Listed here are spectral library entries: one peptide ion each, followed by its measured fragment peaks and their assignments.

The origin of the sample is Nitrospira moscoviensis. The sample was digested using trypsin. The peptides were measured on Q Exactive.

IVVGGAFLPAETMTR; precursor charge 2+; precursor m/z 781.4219
	110.070 | 15
	117.585 | 5
	120.080 | 21 <imm. F>
	129.101 | 11
	136.065 | 6
	136.075 | 62
	143.117 | 7
	159.091 | 8
	175.118 | 19 <y1>
	183.112 | 5
	185.148 | 8
	185.164 | 66 <a2>
	186.086 | 6 <GGA internal>
	207.112 | 33
	213.158 | 61 <b2>
	214.117 | 8 <VGG internal>
	225.158 | 5
	235.107 | 18
	257.159 | 11
	283.143 | 7
	285.153 | 14 <VGGA internal>
	292.128 | 57
	303.170 | 6
	305.159 | 6
	311.136 | 5
	325.186 | 8
	333.156 | 10 <GGAF internal>
	334.173 | 8
	377.215 | 11
	387.200 | 6
	394.173 | 15
	398.237 | 7
	403.193 | 6 <y7^2>
	405.212 | 7
	418.246 | 10
	446.239 | 6
	470.352 | 6
	500.281 | 6
	502.244 | 5
	508.213 | 11
	517.311 | 7
	545.308 | 6
	571.277 | 5
	612.279 | 8
	644.378 | 7 <b7>
	668.821 | 8
	717.328 | 14
	718.349 | 57
	788.356 | 6 <y7-17>
	805.382 | 100 <y7>
	807.381 | 7
	829.386 | 12
	836.171 | 6
	847.405 | 7
	918.470 | 18 <y8>
	994.461 | 6
	1065.522 | 28 <y9>
	1136.580 | 7 <y10>
	1157.530 | 7
	1158.520 | 7
	1193.586 | 16 <y11>
	1250.623 | 41 <y12>
	1349.682 | 32 <y13>
	1376.704 | 6
How sure: 0.99

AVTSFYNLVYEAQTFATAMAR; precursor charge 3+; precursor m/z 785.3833
	171.076 | 12
	171.112 | 49 <b2>
	175.118 | 34 <y1>
	200.102 | 13 <AQ internal>
	200.138 | 9 <NL-28 internal>
	210.184 | 38
	212.102 | 10
	218.149 | 14
	221.127 | 16
	228.133 | 15 <NL internal>
	229.128 | 10 <y2-17>
	246.154 | 14 <y2>
	263.138 | 12 <VY internal>
	265.117 | 20 <YE-28 internal>
	272.159 | 16 <b3>
	278.112 | 29 <YN internal>
	281.257 | 58
	283.140 | 12 <FY-28 internal>
	289.185 | 11
	293.112 | 42 <YE internal>
	311.135 | 12 <FY internal>
	318.144 | 17 <TSF-18 internal>
	323.170 | 12
	327.201 | 11 <NLV internal>
	336.154 | 10 <TSF internal>
	341.181 | 14 <b4-18>
	364.146 | 10 <YEA internal>
	368.289 | 17
	377.194 | 19 <y3>
	391.196 | 21 <YNL internal>
	396.284 | 27
	448.231 | 35 <y4>
	452.251 | 11
	488.252 | 11 <b5-18>
	489.742 | 11 <y9-18^2>
	549.278 | 63 <y5>
	553.295 | 10
	620.315 | 100 <y6>
	700.361 | 10
	708.337 | 10
	709.319 | 10
	767.383 | 90 <y7>
	771.405 | 9
	783.363 | 9 <b7>
	808.389 | 11
	825.411 | 10
	851.452 | 11
	868.430 | 93 <y8>
	872.449 | 12
	879.430 | 9
	896.447 | 18 <b8>
	978.483 | 18 <b9-17>
	979.470 | 18 <y9-17>
	987.473 | 20
	996.489 | 43 <y9>
	1049.513 | 14 <y10-18>
	1067.526 | 33 <y10>
	1173.550 | 20
	1178.554 | 12 <y11-18>
	1196.567 | 17 <y11>
	1260.579 | 10
	1341.623 | 18 <b12-17>
	1359.632 | 41 <y12>
	1458.697 | 11 <y13>
How sure: 0.99

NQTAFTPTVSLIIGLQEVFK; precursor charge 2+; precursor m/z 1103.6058
	155.070 | 65
	159.064 | 21
	173.079 | 10
	175.117 | 9
	177.075 | 13
	181.096 | 10
	187.107 | 54 <VS internal>
	209.055 | 10
	212.101 | 9
	226.081 | 44 <b2-17>
	243.108 | 100 <b2>
	249.122 | 12 <FT internal>
	280.163 | 11 <PTV-18 internal>
	284.196 | 8 <IIG internal>
	294.179 | 16 <y2>
	298.175 | 8 <PTV internal>
	309.118 | 17
	310.101 | 9
	311.135 | 10
	320.160 | 12 <TAF internal>
	326.144 | 66 <b3-18>
	327.129 | 9 <b3-17>
	344.155 | 33 <b3>
	357.175 | 9 <QEV internal>
	380.154 | 21
	385.192 | 8
	393.250 | 9 <y3>
	397.181 | 60 <b4-18>
	398.177 | 9
	403.195 | 8
	405.157 | 13
	415.190 | 16 <b4>
	428.215 | 10 <GLQE internal>
	476.195 | 17
	480.277 | 10
	486.301 | 26
	498.290 | 14 <PTVSL internal>
	517.239 | 8
	522.292 | 10 <y4>
	527.281 | 7
	545.235 | 7 <b5-17>
	562.262 | 12 <b5>
	593.365 | 11
	611.375 | 24 <PTVSLI internal>
	628.268 | 10
	629.262 | 7
	645.290 | 10 <b6-18>
	646.281 | 10 <b6-17>
	650.345 | 14 <y5>
	663.305 | 9 <b6>
	763.432 | 12 <y6>
	781.486 | 11
	820.452 | 56 <y7>
	933.536 | 35 <y8>
	1046.621 | 20 <y9>
	1159.708 | 8 <y10>
	1167.647 | 7
	1246.736 | 20 <y11>
	1543.903 | 65 <y14>
	1545.892 | 18
	1565.870 | 15
	1644.952 | 18 <y15>
	1792.013 | 14 <y16>
	1792.989 | 8
How sure: 0.99

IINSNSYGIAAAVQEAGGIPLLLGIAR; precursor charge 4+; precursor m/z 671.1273
	185.128 | 5 <IA internal>
	199.180 | 27 <a2>
	201.122 | 7
	211.143 | 30 <IP internal>
	212.102 | 5
	214.118 | 7 <AAA internal>
	215.138 | 7
	227.174 | 16 <b2>
	228.133 | 11 <IN internal>
	230.112 | 6 <QE-28 internal>
	241.079 | 5
	242.113 | 9
	242.149 | 5 <GIA internal>
	246.155 | 6 <y2>
	258.108 | 14 <QE internal>
	271.176 | 7
	285.191 | 4
	292.127 | 5
	299.170 | 5 <AVQ internal>
	301.038 | 5
	313.187 | 5 <GIAA internal>
	315.165 | 4 <INS internal>
	324.227 | 12 <IPL internal>
	329.142 | 6 <QEA internal>
	359.238 | 5 <y3>
	361.025 | 5
	416.261 | 49 <y4>
	426.161 | 7
	426.783 | 23 <y8^2>
	470.376 | 4
	482.253 | 7
	504.255 | 9
	517.268 | 10
	517.769 | 10
	529.344 | 41 <y5>
	533.297 | 4
	548.221 | 4
	552.786 | 9
	570.285 | 8
	588.304 | 7
	604.322 | 6
	642.427 | 40 <y6>
	736.320 | 5
	755.380 | 5
	755.515 | 16 <y7>
	756.497 | 5
	759.391 | 5
	774.419 | 5
	833.383 | 5
	849.410 | 14 <b8>
	852.562 | 100 <y8>
	885.447 | 5
	892.535 | 5
	919.482 | 5
	962.518 | 5
	989.522 | 7
	1079.689 | 7 <y11>
	1080.689 | 8 <y11 isotope>
	1104.552 | 5 <b11>
	1146.696 | 6
	1147.682 | 13
	1150.726 | 8 <y12>
	1279.778 | 5 <y13>
	2140.871 | 5
How sure: 0.99

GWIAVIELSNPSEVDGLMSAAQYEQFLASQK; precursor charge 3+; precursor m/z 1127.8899
	240.133 | 11
	243.133 | 17 <IE internal>
	244.107 | 100 <b2>
	257.159 | 13 <y2-18>
	258.144 | 26 <y2-17>
	275.170 | 15 <y2>
	284.197 | 16 <IAV internal>
	286.138 | 12 <DGL internal>
	296.124 | 20 <PSE-18 internal>
	312.168 | 9
	314.132 | 23 <PSE internal>
	341.217 | 10
	357.190 | 88 <b3>
	362.202 | 96 <y3>
	386.213 | 14
	400.233 | 10 <a4>
	413.195 | 24
	414.208 | 27
	415.226 | 13 <y4-18>
	421.169 | 13 <QYE internal>
	425.253 | 16
	428.227 | 88 <b4>
	433.239 | 91 <y4>
	482.279 | 11
	499.303 | 25 <a5>
	510.218 | 9
	526.325 | 11
	527.297 | 72 <b5>
	528.229 | 38 <PSEVD internal>
	529.224 | 10
	541.319 | 10
	546.322 | 50 <y5>
	585.250 | 14 <PSEVDG internal>
	595.355 | 12
	640.381 | 29 <b6>
	656.339 | 21
	670.344 | 23
	680.332 | 10
	693.392 | 49 <y6>
	698.329 | 20
	741.426 | 11 <a7>
	769.421 | 38 <b7>
	804.432 | 17 <y7-17>
	821.456 | 30 <y7>
	829.368 | 9
	838.385 | 10
	856.445 | 9
	881.401 | 10
	882.518 | 20 <b8>
	899.404 | 11
	950.489 | 52 <y8>
	952.477 | 13
	969.547 | 10 <b9>
	1113.550 | 60 <y9>
	1141.537 | 11 <y21-17^2>
	1224.588 | 20 <y10-17>
	1241.608 | 29 <y10>
	1312.646 | 58 <y11>
	1383.680 | 25 <y12>
	1385.656 | 10
	1470.718 | 47 <y13>
	1601.751 | 28 <y14>
	1771.856 | 12 <y16>
	1886.891 | 14 <y17>
How sure: 0.99

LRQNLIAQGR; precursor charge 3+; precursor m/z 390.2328
	86.097 | 92 <imm. L/I>
	89.071 | 4
	91.058 | 6
	92.906 | 3
	98.984 | 2
	101.071 | 5 <imm. Q>
	106.916 | 2
	111.117 | 4
	112.087 | 4 <imm. R-17>
	117.584 | 2
	127.562 | 2
	129.054 | 5
	140.560 | 2
	149.023 | 41
	153.580 | 3
	157.108 | 2 <y1-18>
	158.092 | 4 <y1-17>
	167.033 | 8
	171.102 | 2
	172.107 | 3 <AQ-28 internal>
	175.119 | 10 <y1>
	183.076 | 2
	200.102 | 8 <AQ internal>
	209.040 | 2
	215.113 | 5 <y2-17>
	216.121 | 3 <y4^2>
	216.604 | 2
	223.062 | 4
	224.063 | 3
	232.139 | 7 <y2>
	234.139 | 5
	242.652 | 2
	253.165 | 7 <b2-17>
	256.649 | 4 <b4^2>
	270.190 | 4 <b2>
	285.009 | 10
	290.500 | 2
	290.680 | 9
	299.193 | 15
	300.061 | 2
	304.679 | 3 <b5-17^2>
	326.144 | 2
	343.171 | 4 <y3-17>
	347.224 | 3
	355.068 | 100
	360.196 | 10 <y3>
	373.078 | 8
	373.855 | 2
	396.197 | 3
	398.252 | 3 <b3>
	414.209 | 5 <y4-17>
	431.234 | 62 <y4>
	484.295 | 8 <a4>
	495.261 | 3 <b4-17>
	512.291 | 38 <b4>
	544.318 | 19 <y5>
	597.379 | 21 <a5>
	598.374 | 3
	625.374 | 24 <b5>
	636.319 | 2
	712.341 | 3
How sure: 0.99